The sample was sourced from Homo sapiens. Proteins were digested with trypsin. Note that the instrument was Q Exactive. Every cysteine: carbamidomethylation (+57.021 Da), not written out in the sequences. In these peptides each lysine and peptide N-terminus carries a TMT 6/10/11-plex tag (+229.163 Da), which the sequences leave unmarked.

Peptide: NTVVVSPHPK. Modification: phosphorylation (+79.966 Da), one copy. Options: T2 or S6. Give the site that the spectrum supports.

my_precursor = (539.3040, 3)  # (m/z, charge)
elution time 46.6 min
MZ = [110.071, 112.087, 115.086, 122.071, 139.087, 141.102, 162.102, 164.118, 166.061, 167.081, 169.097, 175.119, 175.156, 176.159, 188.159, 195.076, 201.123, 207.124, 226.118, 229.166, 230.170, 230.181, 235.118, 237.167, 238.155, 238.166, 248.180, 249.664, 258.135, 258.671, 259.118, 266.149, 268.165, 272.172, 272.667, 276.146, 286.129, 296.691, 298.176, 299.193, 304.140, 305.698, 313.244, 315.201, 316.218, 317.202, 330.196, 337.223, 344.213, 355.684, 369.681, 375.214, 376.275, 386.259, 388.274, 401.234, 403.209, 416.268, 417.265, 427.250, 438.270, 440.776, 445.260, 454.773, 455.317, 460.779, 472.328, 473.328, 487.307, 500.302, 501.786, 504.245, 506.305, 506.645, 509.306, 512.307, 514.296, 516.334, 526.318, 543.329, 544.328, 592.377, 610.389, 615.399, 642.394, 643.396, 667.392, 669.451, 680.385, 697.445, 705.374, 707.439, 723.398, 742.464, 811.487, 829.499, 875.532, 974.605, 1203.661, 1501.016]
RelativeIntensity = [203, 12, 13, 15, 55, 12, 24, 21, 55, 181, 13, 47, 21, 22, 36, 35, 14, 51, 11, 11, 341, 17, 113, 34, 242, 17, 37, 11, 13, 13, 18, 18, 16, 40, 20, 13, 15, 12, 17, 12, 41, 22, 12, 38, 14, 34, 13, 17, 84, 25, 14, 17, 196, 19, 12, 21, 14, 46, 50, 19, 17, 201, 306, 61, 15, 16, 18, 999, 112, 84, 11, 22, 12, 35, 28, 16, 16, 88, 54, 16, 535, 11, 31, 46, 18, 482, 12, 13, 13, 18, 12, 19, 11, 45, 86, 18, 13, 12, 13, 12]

Ion evidence (b2 at 445.260, b3 at 544.328 and b4 at 643.396) fits S6, not T2. NTVVVS(+79.97)PHPK, with S6 as the site.

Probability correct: 99%
Peak annotations: 110.071: Imm-H, 201.123: internal TV, 207.124: internal PH-28, 230.170: cleaved tag, 235.118: internal PH, 237.167: y2(2+), 305.698: y3(2+), 316.218: a1, 344.213: b1, 376.275: y1, 417.265: a2, 427.250: b2-18, 438.270: y6-98(2+), 445.260: b2, 455.317: y2-18, 473.328: y2, 506.645: precursor-98(3+), 516.334: a3, 526.318: b3-18, 544.328: b3, 592.377: y3-18, 610.389: y3, 615.399: a4, 643.396: b4, 707.439: y4, 742.464: b5, 811.487: b6-98, 875.532: y6-98, 974.605: y7-98